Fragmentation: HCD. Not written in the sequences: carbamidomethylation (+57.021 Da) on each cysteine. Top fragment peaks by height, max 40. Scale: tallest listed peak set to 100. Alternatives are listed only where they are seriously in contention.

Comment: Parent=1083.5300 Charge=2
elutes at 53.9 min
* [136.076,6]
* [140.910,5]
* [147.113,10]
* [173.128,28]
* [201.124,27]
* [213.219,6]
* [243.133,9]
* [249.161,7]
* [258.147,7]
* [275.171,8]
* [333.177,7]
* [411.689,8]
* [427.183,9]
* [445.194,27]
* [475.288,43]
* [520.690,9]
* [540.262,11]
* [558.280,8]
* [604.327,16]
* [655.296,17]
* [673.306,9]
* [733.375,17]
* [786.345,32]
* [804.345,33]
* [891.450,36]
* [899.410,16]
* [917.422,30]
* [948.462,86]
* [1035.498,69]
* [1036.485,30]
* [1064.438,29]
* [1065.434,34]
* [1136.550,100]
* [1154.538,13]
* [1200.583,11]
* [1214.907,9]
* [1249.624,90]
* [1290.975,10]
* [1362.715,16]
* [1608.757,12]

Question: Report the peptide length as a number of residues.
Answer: It has 21 residues.

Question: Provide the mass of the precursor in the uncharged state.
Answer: Result 2165.045 Da; calc: (m/z − 1.00728) × 2.

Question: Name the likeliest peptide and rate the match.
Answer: SLEDIDMLLTSGSAEGSLQ(+0.98)KA
Estimated confidence: very high

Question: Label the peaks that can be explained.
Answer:
604.327  y6
733.375  y7
891.450  y9
948.462  y10
1035.498  y11
1136.550  y12
1249.624  y13
1362.715  y14
1608.757  y16
201.124  b2
445.194  b4
558.280  b5
673.306  b6
804.345  b7
917.422  b8
427.183  b4-H2O
540.262  b5-H2O
655.296  b6-H2O
786.345  b7-H2O
899.410  b8-H2O
1200.583  b11-H2O
173.128  a2
243.133  internal-LE
258.147  internal-Q(+0.98)K

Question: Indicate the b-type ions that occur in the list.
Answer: b2, b4, b5, b6, b7 and b8.

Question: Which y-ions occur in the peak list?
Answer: y6, y7, y9, y10, y11, y12, y13, y14 and y16.

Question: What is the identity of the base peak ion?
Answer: That's y12 at m/z 1136.550, in other words the last 12 residues (TSGSAEGSLQKA), charge 1+.